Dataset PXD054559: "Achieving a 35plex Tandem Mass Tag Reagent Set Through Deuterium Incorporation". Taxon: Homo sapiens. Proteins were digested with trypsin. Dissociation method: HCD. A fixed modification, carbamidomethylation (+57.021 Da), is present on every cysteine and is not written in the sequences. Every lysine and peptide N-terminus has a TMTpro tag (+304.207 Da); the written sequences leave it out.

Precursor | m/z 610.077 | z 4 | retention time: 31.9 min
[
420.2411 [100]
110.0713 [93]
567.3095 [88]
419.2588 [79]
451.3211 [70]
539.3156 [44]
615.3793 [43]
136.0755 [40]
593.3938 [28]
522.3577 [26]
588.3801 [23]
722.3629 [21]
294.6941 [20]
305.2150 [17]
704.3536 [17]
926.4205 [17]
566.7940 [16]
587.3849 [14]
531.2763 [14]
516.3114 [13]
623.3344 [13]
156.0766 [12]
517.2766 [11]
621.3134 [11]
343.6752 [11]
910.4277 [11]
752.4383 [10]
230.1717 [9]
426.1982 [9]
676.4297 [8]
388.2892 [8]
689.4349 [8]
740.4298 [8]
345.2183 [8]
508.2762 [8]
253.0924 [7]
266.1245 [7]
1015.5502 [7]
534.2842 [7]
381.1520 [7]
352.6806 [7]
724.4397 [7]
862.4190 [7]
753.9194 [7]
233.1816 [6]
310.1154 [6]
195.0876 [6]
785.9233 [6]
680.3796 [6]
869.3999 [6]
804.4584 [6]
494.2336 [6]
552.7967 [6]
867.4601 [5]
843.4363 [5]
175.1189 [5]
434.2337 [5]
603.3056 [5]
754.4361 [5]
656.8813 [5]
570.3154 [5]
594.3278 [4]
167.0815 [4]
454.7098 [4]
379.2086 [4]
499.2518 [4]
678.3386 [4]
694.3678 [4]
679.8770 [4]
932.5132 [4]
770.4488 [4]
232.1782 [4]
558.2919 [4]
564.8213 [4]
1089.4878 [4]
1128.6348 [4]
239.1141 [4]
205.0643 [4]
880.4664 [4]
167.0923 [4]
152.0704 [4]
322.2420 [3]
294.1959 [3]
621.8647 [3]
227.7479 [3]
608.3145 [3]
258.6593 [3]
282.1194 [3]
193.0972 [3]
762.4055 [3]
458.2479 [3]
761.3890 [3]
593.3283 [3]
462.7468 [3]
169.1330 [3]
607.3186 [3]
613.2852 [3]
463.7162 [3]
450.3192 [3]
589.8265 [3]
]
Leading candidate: NPVHN(deam)GHALLM(ox)QDTHK, 99%
PTMs: deamidation on N5 and oxidation on M11
Formula: C93[13C]14H171N27[15N]4O31S
Explained intensity: 44%
Protein match: Bifunctional 3'-phosphoadenosine 5'-phosphosulfate synthase 1 (PAPSS1, O43252)
Position in protein: 422-437
Organism: Homo sapiens
Precursor neutral mass: 2436.279 Da
Order not shown by the fragments: none
Ions assigned:
110.0713	H immonium
266.1245	int(GHA)
294.6941	y2++
305.2150	intact tag
310.1154	int(HN(deam)G)
345.2183	y3++
379.2086	int(GHAL)
381.1520	int(N(deam)GHA)
419.2588	b1
434.2337	b5++
451.3211	y1
458.2479	y5-NH3++
462.7468	b6++
516.3114	b2
531.2763	b7++
566.7940	b8++
587.3849	a3
588.3801	y2
608.3145	y13+++
615.3793	b3
623.3344	b9++
679.8770	b10++
680.3796	b10++ iso1
689.4349	y3
724.4397	a4
752.4383	b4
753.9194	y11-CH4SO++
785.9233	y11++
804.4584	y4
843.4363	y12++
867.4601	b5
932.5132	y5
1015.5502	y6-CH4SO
1128.6348	y7-CH4SO